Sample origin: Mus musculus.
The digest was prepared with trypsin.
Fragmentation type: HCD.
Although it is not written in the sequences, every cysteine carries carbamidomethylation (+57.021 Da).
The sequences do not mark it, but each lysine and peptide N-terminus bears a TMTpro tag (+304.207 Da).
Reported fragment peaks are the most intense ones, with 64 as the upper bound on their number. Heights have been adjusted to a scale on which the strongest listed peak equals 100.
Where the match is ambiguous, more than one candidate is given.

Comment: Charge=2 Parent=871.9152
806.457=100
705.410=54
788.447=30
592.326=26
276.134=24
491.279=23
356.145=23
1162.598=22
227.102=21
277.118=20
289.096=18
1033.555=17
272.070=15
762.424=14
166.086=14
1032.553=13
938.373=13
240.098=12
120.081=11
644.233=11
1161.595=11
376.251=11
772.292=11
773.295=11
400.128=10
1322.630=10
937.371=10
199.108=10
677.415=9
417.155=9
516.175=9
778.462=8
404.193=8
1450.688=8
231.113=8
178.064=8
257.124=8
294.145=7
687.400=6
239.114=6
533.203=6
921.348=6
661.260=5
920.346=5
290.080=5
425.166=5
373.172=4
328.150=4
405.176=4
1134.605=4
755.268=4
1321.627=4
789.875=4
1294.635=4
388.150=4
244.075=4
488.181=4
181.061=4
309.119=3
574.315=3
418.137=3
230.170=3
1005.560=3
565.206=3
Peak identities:
y1 +F: 166.086
y2 +Q: 294.145
y7: 937.371
b1 +A: 376.251
b2 +D: 491.279
b3 +T: 592.326
b4 +L: 705.410
b5 +T: 806.457
b7 +PE: 1032.553
b8 +E: 1161.595
b9 +C: 1321.627
y2-18: 276.134
y2-17: 277.118
y3-18: 404.193
y3-17: 405.176
y4-17: 565.206
y7-17: 920.346
b3-18: 574.315
b4-18: 687.400
b5-18: 788.447
a4: 677.415
a5: 778.462
int. TP: 199.108
int. PE: 227.102
int. QQ: 257.124
int. EC-18: 272.070
int. CQ: 289.096
int. EC: 290.080
int. TPE: 328.150
int. PEE: 356.145
int. ECQ-18: 400.128
int. CQQ: 417.155
int. ECQ: 418.137
int. PEEC: 516.175
int. PEECQ: 644.233
int. PEECQQ: 772.292
immonium F: 120.081
int. PEECQQ iso1: 773.295
y7-17 iso1: 921.348
b7 iso1: 1033.555
ID: ADTLTPEECQQF
Probability correct: 99%
Mods: only the fixed ones | Calculated monoisotopic mass: 1741.8154 Da | Precursor mass error: +0.3 ppm | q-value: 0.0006 | Protein match: Septin-7 (Septin7, O55131) | Position in protein: 195-206 | Protein's organism: Mus musculus | Residues the ladder does not order: P6-E7